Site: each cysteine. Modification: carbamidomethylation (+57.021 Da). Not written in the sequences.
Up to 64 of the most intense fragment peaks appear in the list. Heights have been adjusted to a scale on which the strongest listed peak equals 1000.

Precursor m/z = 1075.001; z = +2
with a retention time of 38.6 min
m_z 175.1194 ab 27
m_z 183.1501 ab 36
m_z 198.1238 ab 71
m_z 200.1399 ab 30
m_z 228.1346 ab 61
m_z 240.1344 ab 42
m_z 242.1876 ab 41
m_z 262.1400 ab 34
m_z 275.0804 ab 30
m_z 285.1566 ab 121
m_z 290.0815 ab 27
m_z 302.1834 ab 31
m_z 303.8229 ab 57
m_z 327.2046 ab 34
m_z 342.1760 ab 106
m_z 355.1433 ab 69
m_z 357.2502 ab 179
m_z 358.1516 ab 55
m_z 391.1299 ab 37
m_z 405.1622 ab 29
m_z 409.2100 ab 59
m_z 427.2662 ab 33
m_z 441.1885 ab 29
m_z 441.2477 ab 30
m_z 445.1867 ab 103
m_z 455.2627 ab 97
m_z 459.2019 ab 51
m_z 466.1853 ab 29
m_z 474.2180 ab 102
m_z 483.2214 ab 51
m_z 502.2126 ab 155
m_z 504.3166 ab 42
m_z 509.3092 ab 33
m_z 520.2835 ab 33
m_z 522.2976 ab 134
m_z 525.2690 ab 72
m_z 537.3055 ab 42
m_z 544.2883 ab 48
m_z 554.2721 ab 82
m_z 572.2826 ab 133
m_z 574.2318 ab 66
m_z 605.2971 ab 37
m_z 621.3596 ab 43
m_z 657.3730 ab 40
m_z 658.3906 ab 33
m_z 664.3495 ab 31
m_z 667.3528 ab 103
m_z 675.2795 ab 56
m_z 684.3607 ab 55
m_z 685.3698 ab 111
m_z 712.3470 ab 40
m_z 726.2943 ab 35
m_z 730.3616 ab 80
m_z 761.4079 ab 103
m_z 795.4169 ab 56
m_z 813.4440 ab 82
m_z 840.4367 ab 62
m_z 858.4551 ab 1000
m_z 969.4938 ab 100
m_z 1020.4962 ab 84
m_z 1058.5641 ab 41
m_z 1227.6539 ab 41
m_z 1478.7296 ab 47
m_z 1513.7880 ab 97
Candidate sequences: {"GLNCETSCLQQPPCFPLK": 0.99}
PTMs: only the fixed ones
Elemental formula: C91H145N25O29S3
Theoretical neutral mass: 2147.9802 Da
Bonds covered: 10 of 17
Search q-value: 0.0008
Protein match: Myeloperoxidase (Mpo, P11247)
Location: 252-269
Interpreted peaks: y2-18 = 242.1876, b3 = 285.1566, internal PPC = 355.1433, y3 = 357.2502, internal CET = 391.1299, internal PCF = 405.1622, b4 = 445.1867, internal PPCF = 502.2126, y4 = 504.3166, b5 = 574.2318, y5 = 664.3495, b6 = 675.2795, internal PPCFPL = 712.3470, y6 = 761.4079, y7 = 858.4551, y8-17 = 969.4938, y10 = 1227.6539

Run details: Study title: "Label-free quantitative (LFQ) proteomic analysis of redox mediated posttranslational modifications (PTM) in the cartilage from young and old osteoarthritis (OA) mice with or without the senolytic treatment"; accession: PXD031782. The sample was taken from Mus musculus. The study asks whether intra-articular senolytic treatment (UBX0101, a p53/MDM2 interaction inhibitor) changes oxidative post-translational modifications (advanced glycation and lipoxidation end products) and protein abundance in knee joint cartilage of young and aged mice with surgically induced osteoarthritis. Young (10 week) and aged (19 month) male mice received anterior cruciate ligament transection and then vehicle or UBX0101 injections, and cartilage proteins were analysed by label-free proteomics. The digest was prepared with trypsin. The data come from Q Exactive HF.